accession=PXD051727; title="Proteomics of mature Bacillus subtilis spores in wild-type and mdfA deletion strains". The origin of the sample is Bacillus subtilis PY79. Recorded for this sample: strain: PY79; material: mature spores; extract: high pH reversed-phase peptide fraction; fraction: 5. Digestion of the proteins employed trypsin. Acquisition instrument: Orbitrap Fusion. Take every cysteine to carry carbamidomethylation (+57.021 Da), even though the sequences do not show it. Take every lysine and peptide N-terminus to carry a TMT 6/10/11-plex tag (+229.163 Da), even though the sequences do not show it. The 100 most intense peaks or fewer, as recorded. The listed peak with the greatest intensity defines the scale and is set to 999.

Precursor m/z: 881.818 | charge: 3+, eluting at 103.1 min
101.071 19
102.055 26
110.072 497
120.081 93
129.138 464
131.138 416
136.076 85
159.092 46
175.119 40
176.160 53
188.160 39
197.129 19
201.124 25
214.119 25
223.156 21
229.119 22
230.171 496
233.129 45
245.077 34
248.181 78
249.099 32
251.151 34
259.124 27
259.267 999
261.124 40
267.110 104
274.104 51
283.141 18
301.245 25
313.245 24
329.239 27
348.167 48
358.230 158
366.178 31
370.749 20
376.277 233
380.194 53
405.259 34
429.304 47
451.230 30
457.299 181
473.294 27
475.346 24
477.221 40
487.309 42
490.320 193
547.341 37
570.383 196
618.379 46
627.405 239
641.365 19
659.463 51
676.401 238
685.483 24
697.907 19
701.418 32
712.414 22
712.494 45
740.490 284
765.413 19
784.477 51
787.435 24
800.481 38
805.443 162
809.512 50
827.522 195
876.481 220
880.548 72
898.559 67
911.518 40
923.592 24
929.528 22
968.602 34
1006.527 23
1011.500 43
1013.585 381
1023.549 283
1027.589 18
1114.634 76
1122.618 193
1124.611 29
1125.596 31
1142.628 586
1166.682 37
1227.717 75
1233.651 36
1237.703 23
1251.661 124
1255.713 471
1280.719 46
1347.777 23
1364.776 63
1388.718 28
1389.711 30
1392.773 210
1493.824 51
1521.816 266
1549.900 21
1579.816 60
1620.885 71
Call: QVLGLSADELHEVFAEWNK
How sure: high
Alternative assignments: none close
Modifications: only the fixed ones | Chemical formula: C115[13C]8H189N27[15N]2O35 | Calculated monoisotopic mass: 2642.4110 Da | Bonds covered: 18 of 18 | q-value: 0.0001 | Species: Bacillus subtilis | Neutral mass: 2642.432 Da | Residues the ladder does not order: none
Peak identities: 101.07 (imm(Q)); 102.06 (imm(E)); 110.07 (imm(H)); 120.08 (imm(F)); 129.14 (tag reporter); 131.14 (tag reporter); 159.09 (imm(W)); 201.12 (LS internal); 223.16 (LH-CO internal); 229.12 (EV internal); 230.17 (tag ion); 245.08 (DE internal); 249.10 (HE-H2O internal); 251.15 (LH internal); 267.11 (HE internal); 274.10 (SAD internal); 348.17 (HEV-H2O internal); 358.23 (b1); 366.18 (HEV internal); 376.28 (y1); 380.19 (ELH internal); 429.30 (a2); 457.30 (b2); 473.29 (y2-NH3); 490.32 (y2); 570.38 (b3); 627.41 (b4); 676.40 (y3); 712.49 (a5); 740.49 (b5); 787.44 (y4-H2O); 805.44 (y4); 809.51 (b6-H2O); 827.52 (b6); 876.48 (y5); 898.56 (b7); 1006.53 (y6-NH3); 1013.59 (b8); 1023.55 (y6); 1114.63 (a9); 1122.62 (y7); 1124.61 (b9-H2O); 1125.60 (b9-NH3); 1142.63 (b9); 1227.72 (a10); 1233.65 (y8-H2O); 1237.70 (b10-H2O); 1251.66 (y8); 1255.71 (b10); 1364.78 (a11); 1388.72 (y9); 1389.71 (y9+i); 1392.77 (b11); 1493.82 (a12); 1521.82 (b12); 1620.89 (b13)